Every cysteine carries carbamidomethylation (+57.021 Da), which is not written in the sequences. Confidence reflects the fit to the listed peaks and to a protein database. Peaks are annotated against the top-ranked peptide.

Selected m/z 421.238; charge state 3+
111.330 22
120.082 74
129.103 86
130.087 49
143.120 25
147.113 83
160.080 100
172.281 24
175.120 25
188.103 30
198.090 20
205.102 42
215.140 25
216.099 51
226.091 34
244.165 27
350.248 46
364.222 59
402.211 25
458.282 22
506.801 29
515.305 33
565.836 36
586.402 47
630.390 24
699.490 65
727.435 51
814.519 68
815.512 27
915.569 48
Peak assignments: 129.103 -> y1-H2O | 147.113 -> y1 | 814.519 -> y7 | 699.490 -> y6 | 216.099 -> internal-TN | 130.087 -> y1-NH3 | 915.569 -> y8 | 586.402 -> y5 | 350.248 -> y6++ | 205.102 -> a2 | 565.836 -> y10++ | 515.305 -> y9++ | 188.103 -> internal-TN-CO | 506.801 -> y9-NH3++ | 458.282 -> y8++
Assignment: MTNTDLGRILK, firm
PTMs: none
Formula: C53H96N16O17S
Share of listed intensity explained: 57%
Cleavages seen: 7 of 10
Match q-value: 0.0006
From protein: Large ribosomal subunit protein uL4 (RPL4, A0A6J0UT19)
Protein positions: 284-294
Organism: Pogona vitticeps
Observed mass: 1260.692 Da
Stretches of unproven order: G7-L10

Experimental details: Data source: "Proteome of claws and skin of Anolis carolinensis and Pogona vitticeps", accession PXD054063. Species in the dataset: Anolis carolinensis and Pogona vitticeps. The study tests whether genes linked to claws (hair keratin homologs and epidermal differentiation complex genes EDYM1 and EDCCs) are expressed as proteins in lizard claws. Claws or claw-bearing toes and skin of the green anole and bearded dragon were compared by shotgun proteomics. Sample conditions: material: back skin. Protein cleavage by trypsin. Instrument: Orbitrap Exploris 480 (fragmentation by HCD).